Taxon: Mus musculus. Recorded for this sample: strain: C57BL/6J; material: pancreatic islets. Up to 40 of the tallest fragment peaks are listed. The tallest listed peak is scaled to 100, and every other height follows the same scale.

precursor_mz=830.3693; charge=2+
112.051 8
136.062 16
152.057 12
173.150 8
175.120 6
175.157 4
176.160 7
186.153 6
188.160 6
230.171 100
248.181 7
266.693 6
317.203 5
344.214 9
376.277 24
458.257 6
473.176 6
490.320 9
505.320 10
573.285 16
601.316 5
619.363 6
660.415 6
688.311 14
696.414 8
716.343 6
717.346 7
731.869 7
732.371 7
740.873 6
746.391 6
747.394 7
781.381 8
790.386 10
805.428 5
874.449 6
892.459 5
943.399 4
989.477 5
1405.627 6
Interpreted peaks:
tag ion 230.171
b1 344.214
y1 376.277
b2 458.257
y2 490.320
b3 573.285
y3 619.363
b4 688.311
precursor-H3PO4²⁺ 781.381
y5 805.428
y6-H3PO4 874.449
b7-H3PO4 943.399
y7-H3PO4 989.477
Peptide call: (tmt)-NNDDS(ph)GEENK(tmt)
ID confidence: confident
Not ruled out: n/a
Modifications: a TMT 6/10/11-plex tag on the N-terminus, phosphorylation on S5 and a TMT 6/10/11-plex tag on K10 | Formula: C57[13C]8H105N16[15N]2O30P | Precursor error: +3.0 ppm | Intensity explained: 52% | Neutral mass: 1658.724 Da | Residues the ladder does not order: G6-E7